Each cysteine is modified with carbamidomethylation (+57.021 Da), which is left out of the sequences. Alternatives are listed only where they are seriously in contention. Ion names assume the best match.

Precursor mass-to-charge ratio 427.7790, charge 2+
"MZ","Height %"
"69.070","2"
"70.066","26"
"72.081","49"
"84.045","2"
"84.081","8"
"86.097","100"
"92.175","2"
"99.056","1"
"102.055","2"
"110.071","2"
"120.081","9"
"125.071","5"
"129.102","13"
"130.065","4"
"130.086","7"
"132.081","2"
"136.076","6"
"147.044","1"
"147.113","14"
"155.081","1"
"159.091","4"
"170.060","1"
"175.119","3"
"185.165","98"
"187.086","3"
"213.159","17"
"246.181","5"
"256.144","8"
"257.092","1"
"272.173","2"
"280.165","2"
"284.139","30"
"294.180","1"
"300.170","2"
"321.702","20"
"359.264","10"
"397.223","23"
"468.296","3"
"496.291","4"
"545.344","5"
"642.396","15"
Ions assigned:
86.097  L/I immonium
185.165  a2+
72.081  V immonium
284.139  internal PW
70.066  P immonium
397.223  internal IPW
321.702  y5++
213.159  b2+
642.396  y5+
147.113  y1+
129.102  y1-H2O+
359.264  y3+
84.081  K-NH3 immonium
256.144  internal PW-CO
130.086  y1-NH3+
246.181  y2+
545.344  y4+
496.291  b4+
159.091  W immonium
468.296  a4+
300.170  internal WL
Call: VIPWLVK
Match confidence: 99%
Could also be: none found
PTMs: none
Elemental formula: C44H71N9O8
Monoisotopic mass: 853.5426 Da
Cleavages seen: 5 of 6
Taxon: Aliivibrio salmonicida
Neutral mass: 853.543 Da

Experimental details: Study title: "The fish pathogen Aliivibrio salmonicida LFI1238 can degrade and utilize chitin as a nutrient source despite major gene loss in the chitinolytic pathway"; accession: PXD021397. Source species: Aliivibrio salmonicida LFI1238. The sample: strain: LFI1238; medium: minimal medium with 1% beta-chitin as sole carbon source; time: mid-exponential phase. Proteolytic enzyme: trypsin. MS instrument: Q Exactive | fragmentation: HCD.